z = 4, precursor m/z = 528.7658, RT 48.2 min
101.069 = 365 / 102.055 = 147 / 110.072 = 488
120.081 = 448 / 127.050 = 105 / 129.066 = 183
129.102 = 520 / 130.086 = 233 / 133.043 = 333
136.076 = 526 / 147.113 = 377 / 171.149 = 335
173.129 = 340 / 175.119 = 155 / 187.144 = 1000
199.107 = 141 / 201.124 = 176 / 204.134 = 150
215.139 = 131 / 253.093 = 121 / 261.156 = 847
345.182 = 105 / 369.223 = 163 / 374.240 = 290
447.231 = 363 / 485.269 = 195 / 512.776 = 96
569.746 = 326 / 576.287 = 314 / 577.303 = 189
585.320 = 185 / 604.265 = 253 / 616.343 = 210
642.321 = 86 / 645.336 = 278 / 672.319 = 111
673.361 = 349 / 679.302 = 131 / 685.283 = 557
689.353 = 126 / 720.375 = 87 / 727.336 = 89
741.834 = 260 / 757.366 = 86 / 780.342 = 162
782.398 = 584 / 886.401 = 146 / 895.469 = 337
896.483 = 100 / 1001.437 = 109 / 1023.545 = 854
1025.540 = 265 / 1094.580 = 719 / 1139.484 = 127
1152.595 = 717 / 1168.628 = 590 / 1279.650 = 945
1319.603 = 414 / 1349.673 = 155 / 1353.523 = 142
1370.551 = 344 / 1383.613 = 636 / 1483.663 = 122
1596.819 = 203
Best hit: M(+15.99)REIVHIQAGQC(+57.02)GNQIGGK
P(correct): 99%
Modified residues: oxidation on M1 and carbamidomethylation on C12
Formula: C86H146N30O28S2
Calculated monoisotopic mass: 2111.0364 Da
Explained intensity: 42%
Bond coverage: 12 of 18
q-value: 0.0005
Residues whose order the peaks leave open: M1-V5, G10-Q11, N14-Q15
Assignments:
imm. Q	101.069
imm. E	102.055
imm. H	110.072
y1-18	129.102
y1-17	130.086
imm. C(cam)	133.043
y1	147.113
y2	204.134
y3	261.156
y4	374.240
y5-17	485.269
y6	616.343
b5	645.336
y7	673.361
b6	782.398
b7	895.469
y10-17	1001.437
b8	1023.545
b9	1094.580
b11	1279.650

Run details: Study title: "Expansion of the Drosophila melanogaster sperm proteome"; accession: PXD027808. Derived from Drosophila melanogaster. Sample conditions: strain: w1118; material: sperm from seminal vesicles; time: 7 days old; medium: cornmeal medium. Proteins were subjected to digestion with trypsin. Spectra from Q Exactive.